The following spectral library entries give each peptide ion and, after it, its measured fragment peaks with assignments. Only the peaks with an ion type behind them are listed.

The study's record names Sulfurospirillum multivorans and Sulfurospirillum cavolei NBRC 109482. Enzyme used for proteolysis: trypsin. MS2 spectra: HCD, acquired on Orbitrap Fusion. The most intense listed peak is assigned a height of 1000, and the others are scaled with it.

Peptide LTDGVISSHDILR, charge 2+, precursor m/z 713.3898
    110.071 <35> [Imm-H]
    129.102 <63> [GV-CO internal]
    157.097 <13> [GV internal]
    173.129 <13> [IS-CO internal]
    175.119 <127> [y1]
    185.165 <16> [VI-CO internal]
    187.144 <160> [a2]
    197.129 <43> [b2-H2O]
    201.124 <21> [IS internal]
    213.160 <14> [VI internal]
    215.139 <142> [b2]
    217.082 <22> [TD internal]
    270.181 <37> [GVI internal]
    272.124 <130> [DGV internal]
    274.103 <98> [TDG internal]
    288.203 <51> [y2]
    312.156 <60> [b3-H2O]
    330.166 <42> [b3]
    359.193 <21> [a4]
    369.177 <29> [b4-H2O]
    370.706 <18> [y6 2+]
    373.172 <170> [TDGV internal]
    385.208 <48> [DGVI internal]
    387.188 <156> [b4]
    401.287 <135> [y3]
    414.222 <51> [y7 2+]
    458.261 <242> [a5]
    468.246 <106> [b5-H2O]
    470.765 <132> [y8 2+]
    486.256 <187> [b5]
    516.315 <81> [y4]
    520.299 <31> [y9 2+]
    548.810 <151> [y10 2+]
    571.346 <27> [a6]
    581.330 <26> [b6-H2O]
    597.318 <13> [y11-H2O 2+]
    599.341 <25> [b6]
    606.324 <185> [y11 2+]
    647.842 <32> [y12-H2O 2+]
    653.374 <130> [y5]
    656.848 <172> [y12 2+]
    704.385 <63> [precursor-H2O 2+]
    740.406 <239> [y6]
    809.427 <27> [y7-H2O]
    810.415 <15> [y7-NH3]
    827.438 <956> [y7]
    922.512 <33> [y8-H2O]
    923.500 <19> [y8-NH3]
    940.522 <1000> [y8]
    1025.493 <29> [b10]
    1039.591 <92> [y9]
    1096.613 <154> [y10]
    1138.575 <16> [b11]
    1194.619 <14> [y11-NH3]
    1211.640 <285> [y11]
    1312.688 <39> [y12]
ID confidence: confident

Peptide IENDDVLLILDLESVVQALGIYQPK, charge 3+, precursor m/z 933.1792
    129.102 <512> [y1-H2O]
    136.076 <539> [Imm-Y]
    147.113 <158> [y1]
    201.123 <211> [LD-CO internal]
    213.160 <118> [VL internal]
    215.139 <215> [a2]
    227.175 <139> [LL internal]
    229.118 <166> [LD internal]
    243.134 <212> [b2]
    244.165 <1000> [y2]
    284.197 <125> [LGI internal]
    286.176 <127> [SVV internal]
    342.202 <155> [ILD internal]
    354.213 <257> [y3-H2O]
    355.198 <332> [y3-NH3]
    358.160 <128> [DLE internal]
    372.224 <162> [y3]
    455.285 <125> [LILD internal]
    472.205 <111> [b4]
    535.289 <289> [y4]
    587.231 <178> [b5]
    648.371 <177> [y5]
    669.272 <147> [b6-NH3]
    686.299 <253> [b6]
    705.393 <890> [y6]
    782.355 <232> [b7-NH3]
    799.384 <417> [b7]
    818.479 <596> [y7]
    889.512 <474> [y8]
    895.443 <239> [b8-NH3]
    912.465 <505> [b8]
    1000.550 <197> [y9-NH3]
    1008.525 <131> [b9-NH3]
    1017.569 <467> [y9]
    1025.552 <308> [b9]
    1116.644 <615> [y10]
    1253.658 <182> [b11]
    1302.735 <159> [y12]
ID confidence: confident

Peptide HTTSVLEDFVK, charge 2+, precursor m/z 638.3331
    110.071 <1000> [Imm-H]
    120.081 <312> [Imm-F]
    129.102 <532> [y1-H2O]
    130.086 <257> [y1-NH3]
    147.113 <574> [y1]
    185.165 <74> [VL-CO internal]
    211.119 <125> [a2]
    213.160 <45> [VL internal]
    221.103 <147> [b2-H2O]
    235.108 <46> [DF-CO internal]
    239.114 <650> [b2]
    245.077 <51> [ED internal]
    246.181 <215> [y2]
    263.103 <41> [DF internal]
    358.161 <75> [LED internal]
    393.250 <232> [y3]
    457.229 <41> [VLED internal]
    508.252 <102> [b5-H2O]
    508.277 <157> [y4]
    526.263 <101> [b5]
    621.338 <66> [b6-H2O]
    629.328 <844> [precursor-H2O 2+]
    750.407 <128> [y6]
    768.390 <62> [b7]
    849.473 <63> [y7]
    865.406 <189> [b8-H2O]
    883.416 <323> [b8]
    936.502 <130> [y8]
    1002.488 <51> [a9]
    1012.475 <176> [b9-H2O]
    1019.542 <55> [y9-H2O]
    1030.485 <155> [b9]
    1037.553 <559> [y9]
    1111.544 <84> [b10-H2O]
    1129.555 <74> [b10]
    1138.600 <391> [y10]
ID confidence: confident